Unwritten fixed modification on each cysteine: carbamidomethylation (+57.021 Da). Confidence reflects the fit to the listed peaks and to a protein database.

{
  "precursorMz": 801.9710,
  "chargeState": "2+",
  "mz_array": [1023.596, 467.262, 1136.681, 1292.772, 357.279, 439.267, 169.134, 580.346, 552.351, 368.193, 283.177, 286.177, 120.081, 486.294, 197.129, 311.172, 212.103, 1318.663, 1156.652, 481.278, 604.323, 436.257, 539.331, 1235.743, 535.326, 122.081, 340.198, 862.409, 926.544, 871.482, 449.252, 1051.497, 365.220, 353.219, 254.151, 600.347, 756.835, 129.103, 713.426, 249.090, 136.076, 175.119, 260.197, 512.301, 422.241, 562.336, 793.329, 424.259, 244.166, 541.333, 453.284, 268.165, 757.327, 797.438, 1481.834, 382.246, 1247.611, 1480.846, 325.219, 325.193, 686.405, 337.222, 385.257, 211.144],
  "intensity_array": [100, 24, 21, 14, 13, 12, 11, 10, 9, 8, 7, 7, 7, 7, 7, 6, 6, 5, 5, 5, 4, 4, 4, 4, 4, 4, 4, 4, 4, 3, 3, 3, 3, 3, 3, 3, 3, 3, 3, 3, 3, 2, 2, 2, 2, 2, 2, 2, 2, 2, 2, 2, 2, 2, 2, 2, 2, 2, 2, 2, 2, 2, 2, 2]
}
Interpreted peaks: 169.134: int. PV-CO, 175.119: y1+, 197.129: int. PV, 211.144: int. IP, 212.103: b3+, 254.151: int. GPV, 268.165: int. IPG, 283.177: a4+, 311.172: b4+, 340.198: a5+, 353.219: int. PVGV, 368.193: b5+, 385.257: y3+, 424.259: int. PGGVI, 439.267: y4-NH3+, 449.252: b6-H2O+, 467.262: b6+, 481.278: int. PGGVIG, 512.301: y11++, 552.351: a7+, 562.336: b7-H2O+, 580.346: b7+, 600.347: y6+, 713.426: y7+, 926.544: y10+, 1023.596: y11+, 1136.681: y12+, 1235.743: y13+, 1292.772: y14+
Possible identities:
1) GGPVGVIPGGVIGSAPLR - near certain, 99%
PTMs: none; Elemental formula: C72H123N21O20; Share of listed intensity explained: 70%; Cleavages seen: 10 of 17; Residues whose order the peaks leave open: G1-P3, G9-V11, G13-A15, P16-L17

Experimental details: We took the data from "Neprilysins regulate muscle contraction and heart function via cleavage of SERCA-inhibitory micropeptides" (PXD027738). Sampled organism(s): Drosophila melanogaster. The sample: material: third instar larvae; genotype: mef2-Gal4 > UAS-Nep4A::roGFP (muscle overexpression of GFP-tagged Nep4); treatment: bait: Nep4A::roGFP; extract: anti-GFP pull-down, on-bead tryptic digest. The sample was digested using trypsin. Instrument = Q Exactive.